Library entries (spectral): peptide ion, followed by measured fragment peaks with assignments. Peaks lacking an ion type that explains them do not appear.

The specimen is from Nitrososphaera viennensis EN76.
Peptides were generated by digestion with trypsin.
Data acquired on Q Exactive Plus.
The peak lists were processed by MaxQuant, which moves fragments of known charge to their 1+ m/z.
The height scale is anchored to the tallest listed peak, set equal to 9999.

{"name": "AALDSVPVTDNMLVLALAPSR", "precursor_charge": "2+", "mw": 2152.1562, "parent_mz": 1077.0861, "peak_list": {"169.134": [103, "int. VP-CO"],"197.128": [423, "int. VP"],"256.166": [149, "b3"],"300.155": [212, "int. ALD"],"359.203": [691, "y3"],"371.191": [114, "b4"],"430.241": [798, "y4"],"440.215": [190, "b5-H2O"],"458.225": [491, "b5"],"539.285": [106, "b6-H2O"],"543.323": [109, "y5"],"557.292": [160, "b6"],"614.360": [175, "y6"],"727.441": [180, "y7"],"826.516": [183, "y8"],"1184.683": [235, "y11"],"1299.704": [283, "y12"],"1400.751": [782, "y13"],"1596.877": [9999, "y15"]}}
Conf.: 99%

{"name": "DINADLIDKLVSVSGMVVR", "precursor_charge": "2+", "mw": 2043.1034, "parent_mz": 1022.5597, "peak_list": {"201.124": [855, "a2"],"301.113": [774, "int. NAD"],"343.161": [1218, "b3"],"414.195": [1039, "b4"],"529.223": [1495, "b5"],"642.310": [581, "b6"],"648.354": [1112, "y6"],"834.443": [1050, "y8"],"933.521": [2780, "y9"],"1046.613": [658, "y10"],"1111.593": [1041, "b10"],"1174.698": [715, "y11"],"1289.714": [3359, "y12"],"1402.792": [2171, "y13"],"2044.113": [9999, "p"]}}
Conf.: 99%

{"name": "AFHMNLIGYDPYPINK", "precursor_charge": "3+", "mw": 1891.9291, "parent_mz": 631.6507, "peak_list": {"136.076": [6000, "imm Y"],"147.113": [255, "y1"],"183.148": [600, "int. PI-CO"],"193.097": [3098, "int. GY-CO"],"211.143": [433, "int. PI"],"221.092": [1390, "int. GY"],"233.128": [1576, "int. PY-CO"],"261.125": [809, "int. PY"],"261.155": [2365, "y2"],"269.107": [255, "int. HM"],"279.098": [728, "int. YD"],"325.187": [1216, "int. PIN"],"356.171": [1776, "b3"],"358.174": [259, "int. PYP"],"454.264": [561, "y4-NH3"],"471.293": [9999, "y4"],"601.255": [3249, "b5"],"634.359": [657, "y5"],"686.343": [1398, "a6"],"714.340": [5869, "b6"],"731.408": [7563, "y6"],"827.422": [2132, "b7"],"846.438": [875, "y7"],"884.440": [1579, "b8"],"1066.515": [1176, "y9"]}}
Conf.: 99%

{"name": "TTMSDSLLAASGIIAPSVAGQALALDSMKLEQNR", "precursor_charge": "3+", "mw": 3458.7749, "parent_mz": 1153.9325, "peak_list": {"258.144": [366, "int. SGI"],"266.150": [312, "int. PSV-H2O"],"284.161": [322, "int. PSV"],"284.195": [420, "int. GII"],"287.136": [301, "int. AASG"],"289.160": [321, "y2"],"329.181": [486, "int. ASGI"],"355.197": [228, "int. APSV"],"417.219": [1136, "y3"],"546.259": [455, "y4"],"659.347": [1001, "y5"],"718.308": [1112, "b7-H2O"],"736.315": [522, "b7"],"787.443": [449, "y6"],"831.388": [791, "b8-H2O"],"849.398": [444, "b8"],"902.427": [492, "b9-H2O"],"920.435": [1422, "b9"],"973.475": [427, "b10-H2O"],"1005.514": [4004, "y8"],"1103.512": [376, "y9-NH3"],"1120.535": [1030, "y9"],"1233.614": [2145, "y10"],"1304.682": [1793, "y11"],"1417.746": [1964, "y12"],"1488.776": [1384, "y13"],"1616.813": [245, "b17"],"1673.866": [3147, "y15"],"1744.900": [3740, "y16"],"1931.017": [267, "y18"],"2028.048": [9999, "y19"],"2099.095": [4741, "y20"],"2212.175": [4311, "y21"],"2382.286": [3750, "y23"],"2469.308": [3689, "y24"],"2611.396": [4462, "y26"],"2724.463": [2907, "y27"]}}
Conf.: 99%

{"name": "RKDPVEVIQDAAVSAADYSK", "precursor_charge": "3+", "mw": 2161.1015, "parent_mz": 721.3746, "peak_list": {"159.077": [380, "int. SA"],"169.134": [342, "int. PV-CO"],"187.108": [373, "int. VS"],"197.129": [688, "int. PV"],"201.122": [318, "int. VE-CO"],"229.118": [710, "int. VE"],"234.145": [981, "y2"],"242.150": [507, "int. IQ"],"244.093": [971, "int. QD"],"258.109": [348, "int. DAA"],"315.130": [817, "int. QDA"],"345.142": [1017, "int. SAAD"],"357.178": [2046, "int. IQD"],"363.199": [870, "b6++"],"397.207": [2180, "y3"],"400.230": [1899, "b3"],"512.235": [679, "y4"],"583.271": [443, "y5"],"590.819": [2098, "b10++"],"596.350": [724, "b5"],"654.307": [1424, "y6"],"707.380": [428, "b6-H2O"],"725.394": [2075, "b6"],"741.341": [9999, "y7"],"796.466": [1797, "a7"],"824.461": [6762, "b7"],"840.414": [6122, "y8"],"909.549": [887, "a8"],"911.452": [4287, "y9"],"937.543": [2242, "b8"],"982.489": [4126, "y10"],"1097.503": [4729, "y11"],"1180.631": [480, "b10"],"1208.552": [528, "y12-NH3"],"1225.565": [658, "y12"],"1251.676": [477, "b11"]}}
Conf.: 99%